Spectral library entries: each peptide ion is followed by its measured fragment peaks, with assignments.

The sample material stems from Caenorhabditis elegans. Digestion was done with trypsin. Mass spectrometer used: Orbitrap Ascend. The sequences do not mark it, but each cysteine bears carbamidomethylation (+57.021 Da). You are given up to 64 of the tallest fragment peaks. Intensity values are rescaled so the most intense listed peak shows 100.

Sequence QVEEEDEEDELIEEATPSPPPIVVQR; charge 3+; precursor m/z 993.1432
121.072 4
121.183 3
157.097 2 PS-CO internal
175.119 2 y1
183.113 4
185.092 2 PS internal
200.139 4 a2
228.134 2 b2
241.082 5 EE-H2O internal
243.134 5 EL internal
245.077 3 ED internal
259.092 12 EE internal
284.124 2
303.177 2 y2
312.119 2 EEA-H2O internal
330.130 3 EEA internal
340.150 2 b3-NH3
357.176 2 b3
372.176 4 IEE internal
374.119 2 EED internal
402.246 4 y3
404.755 7 y7++
413.166 2
431.177 3 EEAT internal
453.282 33 y8++
469.192 2 b4-NH3
501.315 3 y4
545.325 11 y10++
595.848 4 y11++
598.236 2 b5-NH3
615.262 3 b5
616.726 2
673.268 6
711.451 6 y6
729.810 8
794.331 4
808.506 8 y7
842.311 2 b7-NH3
858.851 2
859.343 5
860.329 2
905.557 22 y8
944.896 2
971.355 2 b8-NH3
981.471 3
987.476 3 precursor-NH3+++
988.375 3 b8
1071.630 2 y10-H2O
1089.641 100 y10
1103.403 4 b9
1190.689 12 y11
1214.429 4 b10-H2O
1232.445 14 b10
1253.686 2
1261.733 4 y12
1327.518 5 b11-H2O
1328.516 5 b11-H2O isotope
1345.528 16 b11
1390.775 2 y13
1440.602 3 b12-H2O
1441.602 3 b12-H2O isotope
1458.612 7 b12
1587.657 2 b13
1888.784 2 b16
Conf.: high